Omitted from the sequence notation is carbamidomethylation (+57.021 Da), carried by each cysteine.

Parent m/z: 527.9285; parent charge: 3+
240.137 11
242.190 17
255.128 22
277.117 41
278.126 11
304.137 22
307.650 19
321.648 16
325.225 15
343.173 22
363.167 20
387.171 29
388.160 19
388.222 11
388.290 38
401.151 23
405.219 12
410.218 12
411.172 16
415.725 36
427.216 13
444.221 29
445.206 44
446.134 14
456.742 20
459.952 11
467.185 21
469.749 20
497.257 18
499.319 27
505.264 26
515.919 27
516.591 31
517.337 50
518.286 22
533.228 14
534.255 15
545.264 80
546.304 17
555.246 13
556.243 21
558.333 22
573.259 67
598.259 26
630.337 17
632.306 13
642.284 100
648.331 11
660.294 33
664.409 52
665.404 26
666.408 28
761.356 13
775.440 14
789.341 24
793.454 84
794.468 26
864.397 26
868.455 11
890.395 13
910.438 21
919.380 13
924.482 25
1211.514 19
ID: RGETESEEFEKLK
Reliability: very strong, 99%
Other possibilities: none close
Elemental formula: C67H108N18O26
Calculated mass: 1580.7682 Da
Mass error: -2.9 ppm
Intensity explained: 43%
Bonds covered: 8 of 12
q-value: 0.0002
Observed mass: 1580.764 Da
Ion assignments: 642.284 = b6-H2O; 793.454 = y6; 573.259 = b5; 664.409 = y5; 517.337 = y4; 277.117 = int(EF); 388.290 = y3; 660.294 = b6; 444.221 = b4; 499.319 = y4-H2O; 505.264 = y8 2+; 789.341 = b7; 343.173 = b3; 556.243 = b5-NH3; 321.648 = b6-H2O 2+; 534.255 = int(EFEK); 533.228 = b9 2+; 775.440 = y6-H2O; 555.246 = b5-H2O; 278.126 = b5-H2O 2+; 388.222 = y6-H2O 2+

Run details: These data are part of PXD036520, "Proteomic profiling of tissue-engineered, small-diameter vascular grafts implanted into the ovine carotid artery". This sample is of Ovis aries origin. Proteomic profiling of biodegradable small-diameter tissue-engineered vascular grafts explanted from the sheep carotid artery after long-term implantation, to find molecular signatures of graft remodelling or failure. Grafts are compared with intact contralateral carotid arteries from the same animals. The proteins had been digested by trypsin. The instrument was timsTOF Pro.